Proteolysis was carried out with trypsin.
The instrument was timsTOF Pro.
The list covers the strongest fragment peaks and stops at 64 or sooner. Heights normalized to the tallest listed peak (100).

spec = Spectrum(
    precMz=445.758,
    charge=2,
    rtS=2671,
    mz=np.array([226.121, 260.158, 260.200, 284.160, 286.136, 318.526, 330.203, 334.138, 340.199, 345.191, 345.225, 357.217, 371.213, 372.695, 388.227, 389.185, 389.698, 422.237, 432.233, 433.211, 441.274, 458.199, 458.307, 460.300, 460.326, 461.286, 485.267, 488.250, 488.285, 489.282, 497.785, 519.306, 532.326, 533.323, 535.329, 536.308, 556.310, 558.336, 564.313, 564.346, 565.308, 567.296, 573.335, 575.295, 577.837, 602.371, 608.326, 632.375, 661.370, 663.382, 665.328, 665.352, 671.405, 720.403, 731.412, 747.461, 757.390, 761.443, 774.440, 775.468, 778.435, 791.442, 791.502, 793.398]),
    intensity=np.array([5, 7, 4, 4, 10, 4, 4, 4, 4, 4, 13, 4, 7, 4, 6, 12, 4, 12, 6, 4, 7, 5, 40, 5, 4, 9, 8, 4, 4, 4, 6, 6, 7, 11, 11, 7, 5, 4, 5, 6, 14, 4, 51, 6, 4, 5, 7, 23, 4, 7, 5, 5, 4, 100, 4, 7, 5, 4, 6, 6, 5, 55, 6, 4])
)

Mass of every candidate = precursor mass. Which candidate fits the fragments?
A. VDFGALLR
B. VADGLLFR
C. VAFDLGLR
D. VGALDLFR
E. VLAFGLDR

C = VAFDLGLR. b and y ions that find a matching peak: 1 for A, 3 for B, 6 for C, 2 for D and 2 for E.

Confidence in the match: near certain, 99%
Peak assignments: 334.138 int(AFD), 345.225 y3, 433.211 b4, 458.307 y4, 556.310 y5-17, 573.335 y5, 720.403 y6, 791.442 y7